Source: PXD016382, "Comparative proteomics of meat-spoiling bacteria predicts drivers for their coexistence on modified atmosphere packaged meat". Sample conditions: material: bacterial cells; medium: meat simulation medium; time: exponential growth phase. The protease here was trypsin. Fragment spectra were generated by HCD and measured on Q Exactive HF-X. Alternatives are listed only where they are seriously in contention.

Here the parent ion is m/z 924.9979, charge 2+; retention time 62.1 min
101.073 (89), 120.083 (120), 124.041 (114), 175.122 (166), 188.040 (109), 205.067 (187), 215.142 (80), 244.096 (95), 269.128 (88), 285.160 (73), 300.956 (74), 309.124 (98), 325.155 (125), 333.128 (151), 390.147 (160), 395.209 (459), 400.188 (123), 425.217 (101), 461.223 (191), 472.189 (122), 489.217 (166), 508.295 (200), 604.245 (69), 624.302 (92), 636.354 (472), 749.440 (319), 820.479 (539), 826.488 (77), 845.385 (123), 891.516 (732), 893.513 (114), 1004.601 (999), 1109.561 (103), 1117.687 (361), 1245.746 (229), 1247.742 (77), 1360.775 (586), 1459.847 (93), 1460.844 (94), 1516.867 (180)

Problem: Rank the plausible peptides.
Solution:
* GM(+15.99)QGVDQILAAIQIGYR (prob. 99%)

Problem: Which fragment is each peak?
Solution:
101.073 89 Q immonium
120.083 120 ?
124.041 114 ?
175.122 166 y1
188.040 109 ?
205.067 187 b2
215.142 80 ?
244.096 95 internal DQ
269.128 88 b3-CH4SO
285.160 73 internal QGV
300.956 74 ?
309.124 98 ?
325.155 125 ?
333.128 151 b3
390.147 160 b4
395.209 459 y3
400.188 123 internal QGVD
425.217 101 b5-CH4SO
461.223 191 a5
472.189 122 b5-NH3
489.217 166 b5
508.295 200 y4
604.245 69 b6
624.302 92 ?
636.354 472 y5
749.440 319 y6
820.479 539 y7
826.488 77 ?
845.385 123 b8
891.516 732 y8
893.513 114 ?
1004.601 999 y9
1109.561 103 ?
1117.687 361 y10
1245.746 229 y11
1247.742 77 ?
1360.775 586 y12
1459.847 93 y13
1460.844 94 y13 M+1
1516.867 180 y14

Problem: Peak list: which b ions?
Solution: b2, b3, b4, b5, b6 and b8.